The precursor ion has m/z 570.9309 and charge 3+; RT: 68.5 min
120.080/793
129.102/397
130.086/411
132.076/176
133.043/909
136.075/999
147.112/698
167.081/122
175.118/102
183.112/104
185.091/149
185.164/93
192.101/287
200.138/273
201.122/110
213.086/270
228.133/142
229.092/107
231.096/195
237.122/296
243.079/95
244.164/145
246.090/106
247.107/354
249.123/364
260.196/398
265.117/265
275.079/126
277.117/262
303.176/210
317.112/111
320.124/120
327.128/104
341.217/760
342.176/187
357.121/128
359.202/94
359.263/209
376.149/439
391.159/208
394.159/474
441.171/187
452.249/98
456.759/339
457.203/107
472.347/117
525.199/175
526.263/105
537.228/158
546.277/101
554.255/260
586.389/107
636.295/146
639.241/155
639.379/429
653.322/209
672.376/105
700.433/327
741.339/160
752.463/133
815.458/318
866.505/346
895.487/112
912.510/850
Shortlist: {"YTEMNC(+57.02)PDNNLVIK": 0.99}
Modifications: carbamidomethylation on C6; Precursor neutral mass: 1709.771 Da
What each peak is: 129.102 is y1-H2O; 130.086 is y1-NH3; 133.043 is Imm-C(cam); 136.075 is Imm-Y; 147.112 is y1; 185.091 is int. PD-CO; 200.138 is int. NL-CO; 213.086 is int. PD; 228.133 is int. NL; 229.092 is int. NN; 231.096 is int. TE; 237.122 is a2; 246.090 is int. MN; 247.107 is b2-H2O; 260.196 is y2; 265.117 is b2; 275.079 is int. NC(+57.02); 327.128 is int. PDN; 342.176 is int. NNL; 359.263 is y3; 376.149 is b3-H2O; 394.159 is b3; 441.171 is int. PDNN; 456.759 is y8^2; 457.203 is int. DNNL; 472.347 is y4; 525.199 is b4; 554.255 is int. PDNNL; 586.389 is y5; 639.241 is b5; 653.322 is int. PDNNLV; 700.433 is y6; 815.458 is y7; 895.487 is y8-NH3; 912.510 is y8

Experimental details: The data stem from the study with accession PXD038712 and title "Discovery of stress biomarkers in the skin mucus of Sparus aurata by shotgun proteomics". Sample: Sparus aurata. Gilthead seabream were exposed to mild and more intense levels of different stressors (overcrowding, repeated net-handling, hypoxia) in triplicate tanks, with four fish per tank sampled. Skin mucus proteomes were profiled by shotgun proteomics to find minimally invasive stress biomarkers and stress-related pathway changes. The sample: material: skin mucus; treatment: hypoxia. The protease used was trypsin. Instrument used: Q Exactive.